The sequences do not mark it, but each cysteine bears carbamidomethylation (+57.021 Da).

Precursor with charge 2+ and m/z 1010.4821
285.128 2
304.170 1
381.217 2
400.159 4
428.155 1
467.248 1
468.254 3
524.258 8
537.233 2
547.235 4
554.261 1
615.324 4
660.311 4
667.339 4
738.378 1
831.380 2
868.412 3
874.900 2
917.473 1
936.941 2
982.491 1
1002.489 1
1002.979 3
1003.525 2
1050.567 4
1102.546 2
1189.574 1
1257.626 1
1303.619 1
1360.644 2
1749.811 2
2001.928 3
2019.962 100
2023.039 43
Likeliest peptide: FHDFLGNSWGMLFSHPK (0.99)
Chemical formula: C96H130N24O23S; Calculated monoisotopic mass: 2018.9461 Da; Error: +1.7 ppm; Share of listed intensity explained: 15%; Bonds covered: 11 of 16; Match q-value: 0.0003; Species: Mus musculus; Measured neutral mass: 2018.950 Da
Ions assigned: b4 547.235, y5 615.324, b3 400.159, b5 660.311, y15^2+ 868.412, y4 468.254, y9 1102.546, y3 381.217, y16^2+ 936.941, b7 831.380, y12 1360.644, y10 1189.574, y11 1303.619

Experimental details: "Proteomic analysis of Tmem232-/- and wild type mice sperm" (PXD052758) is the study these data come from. Species sampled: Mus musculus. enzyme=trypsin. Which instrument? timsTOF Pro. Fragment m/z values are singly charged equivalents where a charge could be assigned, and as recorded otherwise.